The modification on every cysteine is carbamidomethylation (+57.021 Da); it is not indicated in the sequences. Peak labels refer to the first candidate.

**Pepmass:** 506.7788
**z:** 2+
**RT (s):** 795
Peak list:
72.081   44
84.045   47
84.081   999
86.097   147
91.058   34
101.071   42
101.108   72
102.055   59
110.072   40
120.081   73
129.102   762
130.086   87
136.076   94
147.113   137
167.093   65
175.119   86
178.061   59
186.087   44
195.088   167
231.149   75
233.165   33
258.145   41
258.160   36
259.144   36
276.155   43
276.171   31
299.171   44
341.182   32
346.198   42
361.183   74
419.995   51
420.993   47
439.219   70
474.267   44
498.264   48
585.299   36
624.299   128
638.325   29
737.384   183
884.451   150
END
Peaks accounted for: y1 +K at 147.11; y2 +E at 276.16; y3 +Y at 439.22; y5 +GQ at 624.30; y7 +FI at 884.45; b2 +KF at 276.17; y1-H2O at 129.10; y1-NH3 at 130.09; y2-H2O at 258.15; b2-H2O at 258.16; b2-NH3 at 259.14; a1 at 101.11; precursor-NH3++ at 498.26; internal IGQ at 299.17; Imm-E-H2O at 84.05; Imm-K-NH3 at 84.08; Imm-L/I at 86.10; Imm-Q at 101.07; Imm-E at 102.06; Imm-F at 120.08; Imm-Y at 136.08
Match: KFIGQYEK (99%)
Theoretical neutral mass: 1011.5389 Da
Matched intensity: 73%
Backbone bonds with an ion: 6 of 7
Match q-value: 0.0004
Stretches of unproven order: G4-Q5

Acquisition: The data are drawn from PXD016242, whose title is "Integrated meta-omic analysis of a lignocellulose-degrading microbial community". Sample details: organism: SEM1b microbial consortium (Ruminiclostridium thermocellum, Coprothermobacter proteolyticus, Methanothermobacter thermautotrophicus and others); material: cells from culture; medium: spruce cellulose medium; time: 38 h. The protease used was trypsin. The measurements used Q Exactive as the mass spectrometer and HCD for fragmentation.